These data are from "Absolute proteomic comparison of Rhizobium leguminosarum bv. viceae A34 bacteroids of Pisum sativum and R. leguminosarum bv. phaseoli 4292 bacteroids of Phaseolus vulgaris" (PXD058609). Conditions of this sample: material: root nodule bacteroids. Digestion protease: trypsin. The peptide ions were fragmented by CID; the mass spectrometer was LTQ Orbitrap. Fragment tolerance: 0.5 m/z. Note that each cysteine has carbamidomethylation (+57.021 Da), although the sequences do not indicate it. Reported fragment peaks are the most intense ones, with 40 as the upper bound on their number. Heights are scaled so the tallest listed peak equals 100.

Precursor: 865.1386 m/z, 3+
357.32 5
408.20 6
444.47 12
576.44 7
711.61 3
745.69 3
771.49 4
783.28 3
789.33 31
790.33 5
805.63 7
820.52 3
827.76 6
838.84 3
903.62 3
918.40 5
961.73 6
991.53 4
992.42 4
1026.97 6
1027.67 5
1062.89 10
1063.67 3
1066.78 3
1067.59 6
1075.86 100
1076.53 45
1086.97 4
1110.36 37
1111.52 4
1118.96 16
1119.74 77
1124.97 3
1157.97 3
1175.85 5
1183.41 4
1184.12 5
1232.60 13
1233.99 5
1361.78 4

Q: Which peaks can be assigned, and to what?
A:
357.32: b3
444.47: b4
576.44: y5
745.69: y14-H2O++
771.49: y7-H2O
789.33: y22+++ or y7
827.76: y23+++
918.40: y17++
961.73: y9
991.53: y18++
1062.89: y10
1066.78: y20-H2O++
1075.86: y20++
1110.36: y21-H2O++
1118.96: y21++
1124.97: b21++
1175.85: y11
1183.41: y22++
1232.60: y12

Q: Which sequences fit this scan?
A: LDKSPAFILTQFGLTGDNVTEKAK - 0.99